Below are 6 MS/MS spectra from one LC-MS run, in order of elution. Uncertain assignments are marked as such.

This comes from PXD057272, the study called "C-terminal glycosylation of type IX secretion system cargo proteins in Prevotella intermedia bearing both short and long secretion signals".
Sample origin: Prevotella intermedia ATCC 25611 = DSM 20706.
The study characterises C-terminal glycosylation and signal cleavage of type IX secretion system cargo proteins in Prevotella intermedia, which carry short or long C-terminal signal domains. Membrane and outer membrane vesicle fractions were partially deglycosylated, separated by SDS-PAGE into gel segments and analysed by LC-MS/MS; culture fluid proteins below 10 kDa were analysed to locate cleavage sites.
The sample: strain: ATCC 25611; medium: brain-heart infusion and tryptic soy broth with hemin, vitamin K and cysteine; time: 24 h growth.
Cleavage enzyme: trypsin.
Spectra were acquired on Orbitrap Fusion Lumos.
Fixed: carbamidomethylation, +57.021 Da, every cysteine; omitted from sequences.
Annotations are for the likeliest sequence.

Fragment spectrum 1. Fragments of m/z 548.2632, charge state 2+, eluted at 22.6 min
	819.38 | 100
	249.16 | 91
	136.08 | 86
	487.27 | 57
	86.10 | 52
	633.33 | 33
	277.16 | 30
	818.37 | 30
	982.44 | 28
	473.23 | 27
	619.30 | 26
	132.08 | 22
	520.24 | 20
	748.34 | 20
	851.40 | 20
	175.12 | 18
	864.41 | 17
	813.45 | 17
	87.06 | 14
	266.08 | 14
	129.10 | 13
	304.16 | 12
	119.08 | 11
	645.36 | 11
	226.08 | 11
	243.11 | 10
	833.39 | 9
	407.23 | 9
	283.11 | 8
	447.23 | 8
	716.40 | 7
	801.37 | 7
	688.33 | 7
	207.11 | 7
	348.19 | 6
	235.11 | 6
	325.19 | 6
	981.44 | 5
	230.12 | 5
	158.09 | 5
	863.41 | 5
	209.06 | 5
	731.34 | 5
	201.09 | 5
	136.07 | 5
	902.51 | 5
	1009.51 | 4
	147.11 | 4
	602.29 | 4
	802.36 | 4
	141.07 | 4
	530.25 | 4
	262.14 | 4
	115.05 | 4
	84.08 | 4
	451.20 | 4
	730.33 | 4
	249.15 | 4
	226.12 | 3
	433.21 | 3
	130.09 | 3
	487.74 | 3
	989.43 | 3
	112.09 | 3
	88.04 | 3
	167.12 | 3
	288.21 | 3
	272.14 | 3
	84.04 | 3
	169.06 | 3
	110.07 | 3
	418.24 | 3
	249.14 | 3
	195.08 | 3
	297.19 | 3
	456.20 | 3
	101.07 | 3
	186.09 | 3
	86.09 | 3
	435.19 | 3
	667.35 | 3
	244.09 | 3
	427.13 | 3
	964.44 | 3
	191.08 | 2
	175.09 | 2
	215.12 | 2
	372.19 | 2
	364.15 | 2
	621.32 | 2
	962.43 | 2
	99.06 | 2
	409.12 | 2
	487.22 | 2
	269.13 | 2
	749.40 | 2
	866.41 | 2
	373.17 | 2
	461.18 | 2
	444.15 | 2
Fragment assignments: 819.38 (y7) | 249.16 (a2) | 136.08 (immonium Y) | 86.10 (immonium L/I) | 277.16 (b2) | 982.44 (y8) | 473.23 (y3-H2O) | 619.30 (y5) | 748.34 (y6) | 175.12 (y1) | 87.06 (immonium N) | 801.37 (y7-H2O) | 207.11 (YA-CO internal) | 348.19 (b3) | 235.11 (YA internal) | 158.09 (y1-NH3) | 201.09 (AE internal) | 530.25 (y4-H2O) | 730.33 (y6-H2O) | 112.09 (immonium R-NH3) | 272.14 (y2-NH3) | 84.04 (immonium E-H2O) | 435.19 (YAEA internal) | 964.44 (y8-H2O) | 364.15 (YAE internal)
Suggested sequence: LYAEAGW(ox)NR
Posterior probability: 0.35
Runners-up: IYAEAGW(ox)NR, probability 0.35
Leucine and isoleucine cannot be told apart here.
Neutral mass: 1094.512 Da

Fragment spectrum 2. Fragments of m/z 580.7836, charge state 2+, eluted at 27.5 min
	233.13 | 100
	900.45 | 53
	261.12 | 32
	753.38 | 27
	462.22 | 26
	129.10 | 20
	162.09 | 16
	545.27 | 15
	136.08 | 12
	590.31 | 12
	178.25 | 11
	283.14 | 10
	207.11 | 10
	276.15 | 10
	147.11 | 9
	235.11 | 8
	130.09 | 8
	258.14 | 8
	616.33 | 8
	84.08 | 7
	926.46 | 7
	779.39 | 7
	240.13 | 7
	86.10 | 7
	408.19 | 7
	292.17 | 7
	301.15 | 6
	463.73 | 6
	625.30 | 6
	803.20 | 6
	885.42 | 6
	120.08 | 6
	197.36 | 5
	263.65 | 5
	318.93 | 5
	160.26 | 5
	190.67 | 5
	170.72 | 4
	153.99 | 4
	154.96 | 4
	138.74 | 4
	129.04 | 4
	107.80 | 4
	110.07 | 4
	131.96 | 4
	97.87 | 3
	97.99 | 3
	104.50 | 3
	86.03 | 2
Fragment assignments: no assignments
Suggested sequence: not identified
Neutral mass: 1159.553 Da

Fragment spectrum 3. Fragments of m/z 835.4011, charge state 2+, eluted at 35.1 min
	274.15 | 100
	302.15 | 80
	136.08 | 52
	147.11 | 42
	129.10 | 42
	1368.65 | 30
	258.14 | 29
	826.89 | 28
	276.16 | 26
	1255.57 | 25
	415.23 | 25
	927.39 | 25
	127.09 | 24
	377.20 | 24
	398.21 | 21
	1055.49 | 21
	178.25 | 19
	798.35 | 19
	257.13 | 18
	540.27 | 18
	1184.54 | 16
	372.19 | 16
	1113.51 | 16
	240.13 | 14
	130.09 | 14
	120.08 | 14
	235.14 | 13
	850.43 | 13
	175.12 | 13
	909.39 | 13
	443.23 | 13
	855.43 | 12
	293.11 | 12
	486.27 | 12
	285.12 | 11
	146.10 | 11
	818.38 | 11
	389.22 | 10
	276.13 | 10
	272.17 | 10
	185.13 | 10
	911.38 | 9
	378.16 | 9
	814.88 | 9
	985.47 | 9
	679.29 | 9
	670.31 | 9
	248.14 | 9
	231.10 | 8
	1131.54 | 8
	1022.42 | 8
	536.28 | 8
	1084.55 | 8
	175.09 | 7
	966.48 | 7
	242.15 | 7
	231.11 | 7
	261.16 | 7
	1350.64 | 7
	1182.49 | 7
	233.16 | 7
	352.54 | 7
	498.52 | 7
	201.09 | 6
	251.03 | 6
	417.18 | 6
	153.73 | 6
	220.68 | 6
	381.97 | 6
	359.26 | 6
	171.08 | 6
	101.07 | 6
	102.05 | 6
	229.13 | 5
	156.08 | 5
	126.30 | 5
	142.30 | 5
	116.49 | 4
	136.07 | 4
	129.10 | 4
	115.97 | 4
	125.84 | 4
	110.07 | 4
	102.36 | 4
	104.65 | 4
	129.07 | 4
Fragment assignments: 274.15 (a2) | 302.15 (b2) | 136.08 (immonium Y) | 147.11 (y1) | 129.10 (y1-H2O) | 1368.65 (y11) | 258.14 (y2-H2O) | 826.89 (precursor-NH3 2+) | 276.16 (y2) | 1255.57 (y10) | 415.23 (b3) | 927.39 (y7) | 127.09 (a1) | 377.20 (y3) | 398.21 (b3-NH3) | 1055.49 (y8) | 798.35 (y6) | 540.27 (y4) | 1184.54 (y9) | 1113.51 (b9-NH3) | 130.09 (y1-NH3) | 120.08 (immonium F) | 909.39 (y7-H2O) | 855.43 (b7-NH3) | 293.11 (EY internal) | 486.27 (b4) | 285.12 (b2-NH3) | 185.13 (LA internal) | 231.10 (TE internal) | 261.16 (FL internal) | 1350.64 (y11-H2O) | 233.16 (FL-CO internal) | 201.09 (AE internal) | 101.07 (immonium Q) | 102.05 (immonium E)
Suggested sequence: (+26)-QFLAEKEEEYTEK
Posterior probability: 0.85
Precursor mass error: -0.4 ppm; Matched intensity: 66%; Bonds covered: 10 of 12; Neutral mass: 1668.788 Da; Residues the ladder does not order: Q1-F2

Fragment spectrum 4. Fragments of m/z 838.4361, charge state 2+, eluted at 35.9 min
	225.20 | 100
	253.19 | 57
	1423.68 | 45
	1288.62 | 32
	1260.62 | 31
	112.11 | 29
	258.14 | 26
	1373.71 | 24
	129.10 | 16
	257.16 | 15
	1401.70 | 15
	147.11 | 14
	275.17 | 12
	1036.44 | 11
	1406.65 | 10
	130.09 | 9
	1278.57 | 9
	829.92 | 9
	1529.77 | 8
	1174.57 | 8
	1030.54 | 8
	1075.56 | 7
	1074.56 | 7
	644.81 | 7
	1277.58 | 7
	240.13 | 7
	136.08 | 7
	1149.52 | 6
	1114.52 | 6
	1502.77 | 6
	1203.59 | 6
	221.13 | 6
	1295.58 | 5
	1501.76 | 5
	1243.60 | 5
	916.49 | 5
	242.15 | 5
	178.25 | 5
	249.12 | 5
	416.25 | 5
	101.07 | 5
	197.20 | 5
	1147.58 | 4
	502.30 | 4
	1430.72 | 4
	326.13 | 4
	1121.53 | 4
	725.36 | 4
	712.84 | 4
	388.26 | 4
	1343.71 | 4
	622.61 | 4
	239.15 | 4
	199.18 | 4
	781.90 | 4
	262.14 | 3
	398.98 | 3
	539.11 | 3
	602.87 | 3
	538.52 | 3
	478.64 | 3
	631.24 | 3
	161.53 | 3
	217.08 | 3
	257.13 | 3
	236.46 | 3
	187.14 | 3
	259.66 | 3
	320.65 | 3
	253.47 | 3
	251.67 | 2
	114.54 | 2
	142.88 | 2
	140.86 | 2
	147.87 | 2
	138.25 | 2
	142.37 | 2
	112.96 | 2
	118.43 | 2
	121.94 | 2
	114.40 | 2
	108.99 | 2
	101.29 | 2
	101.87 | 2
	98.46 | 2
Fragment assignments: 225.20 (a2) | 253.19 (b2) | 1423.68 (y12) | 1288.62 (b11) | 1260.62 (y11) | 112.11 (a1) | 258.14 (y2-NH3) | 1373.71 (a12) | 129.10 (y1-H2O) | 257.16 (y2-H2O) | 1401.70 (b12) | 147.11 (y1) | 275.17 (y2) | 1406.65 (y12-NH3) | 130.09 (y1-NH3) | 829.92 (precursor-NH3 2+) | 1529.77 (b13) | 1174.57 (b10) | 1075.56 (y9 13C) | 1074.56 (y9) | 644.81 (b11 2+) | 136.08 (immonium Y) | 1502.77 (a13 13C) | 1203.59 (y10) | 1501.76 (a13) | 1243.60 (y11-NH3) | 916.49 (b8) | 242.15 (IQ internal) | 416.25 (b3) | 101.07 (immonium Q) | 502.30 (y4) | 388.26 (y3)
Suggested sequence: (+26)-LLYGEGTREENIQK
Posterior probability: 0.55
Neutral mass: 1674.858 Da

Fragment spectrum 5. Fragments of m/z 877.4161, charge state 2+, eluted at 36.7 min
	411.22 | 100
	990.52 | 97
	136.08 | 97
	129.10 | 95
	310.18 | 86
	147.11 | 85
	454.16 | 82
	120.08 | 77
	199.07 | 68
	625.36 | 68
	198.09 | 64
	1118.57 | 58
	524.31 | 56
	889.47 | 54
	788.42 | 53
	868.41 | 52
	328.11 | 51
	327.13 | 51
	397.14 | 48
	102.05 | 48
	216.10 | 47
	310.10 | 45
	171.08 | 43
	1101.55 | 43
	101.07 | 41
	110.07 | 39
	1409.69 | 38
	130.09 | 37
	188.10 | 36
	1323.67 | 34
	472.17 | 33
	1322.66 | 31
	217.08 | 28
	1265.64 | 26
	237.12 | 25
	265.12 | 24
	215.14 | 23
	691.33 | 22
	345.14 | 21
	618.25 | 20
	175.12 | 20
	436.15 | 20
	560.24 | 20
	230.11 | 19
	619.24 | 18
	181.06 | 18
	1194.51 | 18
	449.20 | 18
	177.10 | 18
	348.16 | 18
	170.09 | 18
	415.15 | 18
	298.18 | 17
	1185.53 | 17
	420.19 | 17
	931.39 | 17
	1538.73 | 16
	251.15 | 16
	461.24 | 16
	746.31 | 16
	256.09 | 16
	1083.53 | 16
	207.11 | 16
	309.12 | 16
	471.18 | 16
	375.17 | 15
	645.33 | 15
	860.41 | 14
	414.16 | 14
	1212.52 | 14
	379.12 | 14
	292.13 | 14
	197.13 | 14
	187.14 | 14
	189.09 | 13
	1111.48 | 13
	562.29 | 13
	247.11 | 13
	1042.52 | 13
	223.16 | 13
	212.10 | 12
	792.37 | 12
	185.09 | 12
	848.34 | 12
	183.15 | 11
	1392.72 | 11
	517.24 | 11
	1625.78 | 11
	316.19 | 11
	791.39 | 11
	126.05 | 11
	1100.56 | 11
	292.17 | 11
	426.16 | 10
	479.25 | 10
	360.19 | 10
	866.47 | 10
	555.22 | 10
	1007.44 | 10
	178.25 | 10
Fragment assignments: 411.22 (y3) | 990.52 (y8) | 136.08 (immonium Y) | 129.10 (y1-H2O) | 310.18 (y2) | 147.11 (y1) | 120.08 (immonium F) | 199.07 (b2-NH3) | 625.36 (y5) | 198.09 (b2-H2O) | 1118.57 (y9) | 524.31 (y4) | 889.47 (y7) | 788.42 (y6) | 868.41 (precursor-H2O 2+) | 328.11 (b3-NH3) | 327.13 (b3-H2O) | 102.05 (immonium E) | 216.10 (b2) | 1101.55 (y9-NH3) | 101.07 (a1) | 1409.69 (y12) | 130.09 (y1-NH3) | 188.10 (a2) | 1323.67 (y11 13C) | 472.17 (b5-NH3) | 1322.66 (y11) | 217.08 (SE internal) | 1265.64 (y10) | 237.12 (TY-CO internal) | 265.12 (TY internal) | 215.14 (TL internal) | 345.14 (b3) | 618.25 (b6-H2O) | 230.11 (QT internal) | 619.24 (b6-NH3) | 415.15 (b4-NH3) | 298.18 (TLT-H2O internal) | 420.19 (SGFQ internal) | 1538.73 (y13) | 746.31 (b7-H2O) | 471.18 (b5-H2O) | 414.16 (b4-H2O) | 1212.52 (b11-H2O) | 292.13 (SGF internal) | 197.13 (TL-H2O internal) | 187.14 (TL-CO internal) | 189.09 (SE-CO internal) | 1111.48 (b10-H2O) | 247.11 (TY-H2O internal) | 212.10 (QT-H2O internal) | 848.34 (b8-NH3) | 1625.78 (y14) | 316.19 (TLT internal) | 1100.56 (y9-H2O) | 292.17 (y2-H2O) | 479.25 (TYTL internal)
Suggested sequence: QSESGFQTTYTLTYK
Posterior probability: 0.99
Precursor mass error: -1.7 ppm; Matched intensity: 72%; Bonds covered: 14 of 14; Neutral mass: 1752.818 Da; Residues the ladder does not order: none

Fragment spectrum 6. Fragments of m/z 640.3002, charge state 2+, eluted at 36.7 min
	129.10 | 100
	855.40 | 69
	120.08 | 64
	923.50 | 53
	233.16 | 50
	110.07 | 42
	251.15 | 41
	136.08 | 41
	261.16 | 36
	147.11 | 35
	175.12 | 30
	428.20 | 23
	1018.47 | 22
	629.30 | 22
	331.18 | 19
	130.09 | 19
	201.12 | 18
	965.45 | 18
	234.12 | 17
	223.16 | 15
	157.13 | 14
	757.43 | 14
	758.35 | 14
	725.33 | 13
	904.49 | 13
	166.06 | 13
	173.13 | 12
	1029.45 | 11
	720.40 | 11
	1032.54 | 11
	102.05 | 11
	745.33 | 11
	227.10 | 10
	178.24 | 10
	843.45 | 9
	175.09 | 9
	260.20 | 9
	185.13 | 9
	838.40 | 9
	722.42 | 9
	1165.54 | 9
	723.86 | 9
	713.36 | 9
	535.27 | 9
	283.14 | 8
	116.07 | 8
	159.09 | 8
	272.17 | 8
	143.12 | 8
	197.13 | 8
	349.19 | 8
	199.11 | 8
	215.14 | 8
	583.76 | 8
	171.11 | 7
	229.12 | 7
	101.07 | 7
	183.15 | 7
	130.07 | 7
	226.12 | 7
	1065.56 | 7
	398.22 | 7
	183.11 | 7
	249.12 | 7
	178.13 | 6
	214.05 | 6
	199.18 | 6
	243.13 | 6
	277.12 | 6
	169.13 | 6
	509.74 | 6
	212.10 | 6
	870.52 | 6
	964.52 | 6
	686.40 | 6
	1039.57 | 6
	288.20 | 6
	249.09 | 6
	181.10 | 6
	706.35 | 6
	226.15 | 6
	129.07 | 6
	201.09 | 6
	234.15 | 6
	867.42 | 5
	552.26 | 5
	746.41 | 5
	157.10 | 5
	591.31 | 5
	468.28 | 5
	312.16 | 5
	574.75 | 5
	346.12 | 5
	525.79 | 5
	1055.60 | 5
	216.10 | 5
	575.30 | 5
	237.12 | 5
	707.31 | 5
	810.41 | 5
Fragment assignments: 129.10 (y1-H2O) | 120.08 (immonium F) | 110.07 (immonium H) | 251.15 (b2) | 147.11 (y1) | 331.18 (y2-H2O) | 130.09 (y1-NH3) | 965.45 (y7-CH4SO) | 223.16 (a2) | 1029.45 (y7) | 102.05 (immonium E) | 745.33 (b6) | 535.27 (y3) | 159.09 (immonium W) | 349.19 (y2) | 583.76 (y8 2+) | 398.22 (b3) | 867.42 (b7-CH4SO) | 574.75 (y8-H2O 2+)
Suggested sequence: LHFM(ox)AEWW(ox)K
Posterior probability: 0.75
Neutral mass: 1278.586 Da